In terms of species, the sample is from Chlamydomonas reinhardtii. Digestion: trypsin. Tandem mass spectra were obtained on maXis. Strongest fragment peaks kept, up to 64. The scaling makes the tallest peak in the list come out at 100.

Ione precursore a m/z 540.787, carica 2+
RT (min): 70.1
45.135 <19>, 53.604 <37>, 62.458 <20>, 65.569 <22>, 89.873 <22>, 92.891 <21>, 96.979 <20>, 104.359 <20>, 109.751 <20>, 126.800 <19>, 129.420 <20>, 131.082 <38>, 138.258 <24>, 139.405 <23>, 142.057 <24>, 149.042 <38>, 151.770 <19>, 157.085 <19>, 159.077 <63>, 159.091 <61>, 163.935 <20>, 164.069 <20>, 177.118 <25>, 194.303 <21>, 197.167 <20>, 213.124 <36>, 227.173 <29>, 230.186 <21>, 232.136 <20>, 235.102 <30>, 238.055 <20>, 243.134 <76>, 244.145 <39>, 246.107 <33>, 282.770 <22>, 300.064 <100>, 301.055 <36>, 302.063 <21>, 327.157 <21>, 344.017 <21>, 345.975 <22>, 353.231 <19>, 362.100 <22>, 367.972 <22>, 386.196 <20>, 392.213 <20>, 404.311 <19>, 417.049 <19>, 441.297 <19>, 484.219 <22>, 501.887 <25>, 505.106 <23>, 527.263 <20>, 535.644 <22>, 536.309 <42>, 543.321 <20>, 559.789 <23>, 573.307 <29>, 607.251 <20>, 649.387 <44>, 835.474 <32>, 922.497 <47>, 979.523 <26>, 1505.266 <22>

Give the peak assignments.
536.309 is y4, 649.387 is y5 +L, 835.474 is y6 +W, 922.497 is y7 +S, 979.523 is y8 +G, 159.077 is b2 +TG, 246.107 is b3 +S, 527.263 is b5-H2O, 131.082 is a2, 159.091 is imm(W)

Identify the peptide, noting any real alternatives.
TGSWLEFLK - firm, 99%

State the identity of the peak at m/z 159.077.
m/z 159.077 = b2; the first 2 residues (TG), charge 1+.